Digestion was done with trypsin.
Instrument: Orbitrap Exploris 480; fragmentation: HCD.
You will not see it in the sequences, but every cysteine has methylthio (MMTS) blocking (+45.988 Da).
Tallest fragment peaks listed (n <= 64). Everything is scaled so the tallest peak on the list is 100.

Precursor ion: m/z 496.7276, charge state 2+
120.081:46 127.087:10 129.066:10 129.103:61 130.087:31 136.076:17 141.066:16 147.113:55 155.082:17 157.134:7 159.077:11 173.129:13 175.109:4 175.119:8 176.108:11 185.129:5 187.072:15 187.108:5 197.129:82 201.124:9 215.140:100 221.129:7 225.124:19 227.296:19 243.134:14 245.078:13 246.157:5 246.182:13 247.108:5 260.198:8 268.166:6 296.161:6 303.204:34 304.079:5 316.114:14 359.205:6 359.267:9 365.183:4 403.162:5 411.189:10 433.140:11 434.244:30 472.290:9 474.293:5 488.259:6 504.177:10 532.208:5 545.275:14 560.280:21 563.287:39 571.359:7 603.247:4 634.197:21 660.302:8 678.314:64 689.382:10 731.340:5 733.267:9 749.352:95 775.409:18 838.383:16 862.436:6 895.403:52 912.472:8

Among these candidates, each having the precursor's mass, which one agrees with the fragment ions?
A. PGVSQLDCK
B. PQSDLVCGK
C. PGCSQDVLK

The answer is C. Compare the matched b and y ions: 4 for A, 2 for B and 11 for C.

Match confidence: 0.90
Labelled peaks: 129.10 y1-18 | 147.11 y1 | 895.40 y8 | 130.09 y1-17 | 634.20 b6 | 155.08 b2 | 838.38 y7 | 127.09 a2 | 689.38 y6 | 733.27 b7 | 359.27 y3 | 260.20 y2 | 304.08 b3 | 474.29 y4